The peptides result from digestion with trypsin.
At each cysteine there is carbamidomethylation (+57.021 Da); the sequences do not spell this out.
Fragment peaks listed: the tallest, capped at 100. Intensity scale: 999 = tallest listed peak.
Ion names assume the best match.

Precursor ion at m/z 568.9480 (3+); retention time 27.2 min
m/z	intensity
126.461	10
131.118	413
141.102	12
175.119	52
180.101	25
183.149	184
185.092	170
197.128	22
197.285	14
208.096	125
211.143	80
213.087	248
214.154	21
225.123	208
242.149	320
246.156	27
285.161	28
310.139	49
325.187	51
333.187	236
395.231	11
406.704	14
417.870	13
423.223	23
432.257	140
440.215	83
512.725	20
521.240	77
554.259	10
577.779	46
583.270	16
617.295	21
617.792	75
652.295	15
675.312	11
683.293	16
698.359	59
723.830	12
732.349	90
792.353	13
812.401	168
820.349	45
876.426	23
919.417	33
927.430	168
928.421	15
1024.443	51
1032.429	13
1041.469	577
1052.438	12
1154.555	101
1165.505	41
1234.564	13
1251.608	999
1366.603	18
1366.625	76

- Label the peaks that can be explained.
  1251.61,y11
1041.47,y9
242.15,b2
213.09,internal-PD
333.19,y3
225.12,b2-NH3
183.15,internal-PL-CO
185.09,internal-PD-CO
812.40,y7
927.43,y8
432.26,y4
1154.56,y10
732.35,y13++
440.22,internal-DPLN
211.14,internal-PL
521.24,y9++
1366.63,y12
617.79,y11-NH3++
698.36,y6
175.12,y1
325.19,internal-PLN
1024.44,y9-NH3
310.14,internal-PDP
577.78,y10++
285.16,y5++
246.16,y2
423.22,internal-PDPL
214.15,a2
617.30,y11-H2O++
512.73,y9-NH3++
652.30,internal-PDPLND
406.70,y7++
723.83,y13-NH3++
675.31,y12-NH3++
554.26,internal-PLNDN

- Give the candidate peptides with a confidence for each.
  LQPDPLNDNEHVSAR (99%)

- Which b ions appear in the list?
  b2.

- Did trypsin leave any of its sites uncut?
  Missed sites: 0.

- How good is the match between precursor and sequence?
  That is an error of -0.3 ppm, since the calculated m/z is 568.9482.